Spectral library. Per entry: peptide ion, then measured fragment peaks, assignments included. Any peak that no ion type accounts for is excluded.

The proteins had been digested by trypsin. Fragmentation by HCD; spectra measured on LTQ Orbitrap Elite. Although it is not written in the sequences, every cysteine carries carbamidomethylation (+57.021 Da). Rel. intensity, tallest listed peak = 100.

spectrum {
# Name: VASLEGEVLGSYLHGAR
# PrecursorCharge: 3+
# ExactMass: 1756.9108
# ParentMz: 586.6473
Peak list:
860.443: 100 [y8]; 973.528: 65 [y9]; 173.130: 63 [int. SL-CO]; 143.119: 54 [a2]; 171.114: 52 [b2]
136.077: 35 [imm Y]; 440.239: 34 [y4]; 201.125: 30 [int. SL]; 258.146: 30 [b3]; 187.073: 28 [int. EG]
303.179: 26 [y3]; 240.136: 26 [b3-H2O]; 316.116: 25 [int. EGE]; 1072.597: 21 [y10]; 110.072: 20 [imm H]
553.324: 18 [y5]; 286.141: 18 [int. GEV]; 803.421: 17 [y7]; 298.105: 16 [int. EGE-H2O]; 175.120: 15 [y1]
716.389: 13 [y6]; 159.077: 13 [int. AS]; 251.152: 12 [int. LH]; 1258.663: 12 [y12]; 102.055: 12 [imm E]
243.135: 12 [int. LE]; 215.140: 10 [int. LE-CO]; 423.213: 10 [y4-NH3]; 430.725: 10 [y8++]; 183.114: 9 [int. SL-H2O]
487.267: 9 [y9++]; 843.420: 8 [y8-NH3]; 169.062: 8 [int. EG-H2O]; 229.119: 8 [int. EV]; 387.190: 7 [int. SLEG]
330.168: 7 [int. SLE]; 300.157: 6 [int. LEG]; 220.623: 6 [y4++]; 956.504: 6 [y9-NH3]; 401.206: 5 [int. ASLE]
1387.712: 5 [y13]; 415.185: 5 [int. EGEV]; 842.436: 5 [y8-H2O]; 195.089: 5 [int. HG]; 353.220: 4 [b4-H2O]
141.067: 4 [int. AS-H2O]
}
How sure: firm